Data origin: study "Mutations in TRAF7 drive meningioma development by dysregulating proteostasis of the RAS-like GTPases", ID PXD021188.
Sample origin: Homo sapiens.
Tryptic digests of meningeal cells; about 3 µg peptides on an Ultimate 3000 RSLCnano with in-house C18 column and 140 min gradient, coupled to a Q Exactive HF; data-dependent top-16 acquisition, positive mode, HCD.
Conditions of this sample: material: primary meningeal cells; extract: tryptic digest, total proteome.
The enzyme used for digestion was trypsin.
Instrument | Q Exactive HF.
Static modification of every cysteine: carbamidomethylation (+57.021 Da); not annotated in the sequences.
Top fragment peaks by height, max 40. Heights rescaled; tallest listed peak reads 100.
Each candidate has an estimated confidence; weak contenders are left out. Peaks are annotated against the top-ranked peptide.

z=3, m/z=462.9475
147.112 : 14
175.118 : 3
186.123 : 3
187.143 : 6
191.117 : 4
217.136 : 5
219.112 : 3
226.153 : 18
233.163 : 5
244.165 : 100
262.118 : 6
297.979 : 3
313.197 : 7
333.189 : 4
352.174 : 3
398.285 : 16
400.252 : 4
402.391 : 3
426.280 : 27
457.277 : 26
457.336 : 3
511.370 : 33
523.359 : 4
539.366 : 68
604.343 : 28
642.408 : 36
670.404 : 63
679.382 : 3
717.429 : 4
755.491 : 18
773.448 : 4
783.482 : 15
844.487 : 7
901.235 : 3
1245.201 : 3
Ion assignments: y1 at 147.112, y2-H2O at 226.153, y2 at 244.165, int FGG at 262.118, b3 at 313.197, a4 at 398.285, y4 at 400.252, b4 at 426.280, y5 at 457.277, a5 at 511.370, b5 at 539.366, y6 at 604.343, a6 at 642.408, b6 at 670.404, y7 at 717.429, a7 at 755.491, b7 at 783.482
Peptide: RGVLLMLFGGVPK, 0.99
Modifications: none
Theoretical neutral mass: 1385.8217 Da
Error: -0.8 ppm
Cleavages seen: 9 of 12
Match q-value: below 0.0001
Residues the ladder does not order: R1-V3, G10-V11